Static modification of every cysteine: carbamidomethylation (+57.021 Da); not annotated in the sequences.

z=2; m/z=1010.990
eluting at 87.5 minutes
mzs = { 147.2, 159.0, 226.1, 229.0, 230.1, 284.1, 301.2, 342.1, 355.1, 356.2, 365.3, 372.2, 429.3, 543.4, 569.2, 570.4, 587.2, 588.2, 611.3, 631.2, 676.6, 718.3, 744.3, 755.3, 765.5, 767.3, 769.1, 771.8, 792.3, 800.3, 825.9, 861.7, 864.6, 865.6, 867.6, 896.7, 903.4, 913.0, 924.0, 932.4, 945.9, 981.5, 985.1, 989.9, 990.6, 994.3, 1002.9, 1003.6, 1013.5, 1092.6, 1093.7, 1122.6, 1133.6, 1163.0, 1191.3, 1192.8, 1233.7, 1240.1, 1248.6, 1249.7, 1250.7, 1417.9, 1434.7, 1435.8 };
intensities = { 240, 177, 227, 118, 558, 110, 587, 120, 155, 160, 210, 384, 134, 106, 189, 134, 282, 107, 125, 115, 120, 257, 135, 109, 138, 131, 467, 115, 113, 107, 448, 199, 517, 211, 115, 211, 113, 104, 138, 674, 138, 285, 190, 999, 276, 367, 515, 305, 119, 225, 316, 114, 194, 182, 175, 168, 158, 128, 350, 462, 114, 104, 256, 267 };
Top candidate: [+43.0058]-DAAANTWGVLDVREDFAK
Certainty: high
Elemental formula: C88H133N25O30; Monoisotopic mass: 2019.9650 Da; Matched intensity: 43%; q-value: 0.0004; Measured neutral mass: 2019.965 Da
Peak assignments:
147.2,y1
230.1,b2
301.2,b3
365.3,y3
372.2,b4
569.2,b6-H2O
587.2,b6
588.2,b6 13C
755.3,b7-H2O
765.5,y6
825.9,y14 2+
864.6,y7
865.6,y7 13C
896.7,y16 2+
932.4,y17 2+
1002.9,precursor-NH3 2+
1092.6,y9
1248.6,y11
1434.7,y12
1435.8,y12 13C

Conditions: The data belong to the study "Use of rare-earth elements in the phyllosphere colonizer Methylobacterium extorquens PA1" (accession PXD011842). The specimen is from Methylorubrum extorquens PA1. Conditions of this sample: strain: PA1; material: bacterial cells. Protease for the digest: trypsin. Acquisition details: instrument Orbitrap Fusion, fragmentation HCD. Low-resolution MS/MS; allow 0.5 m/z on fragment masses.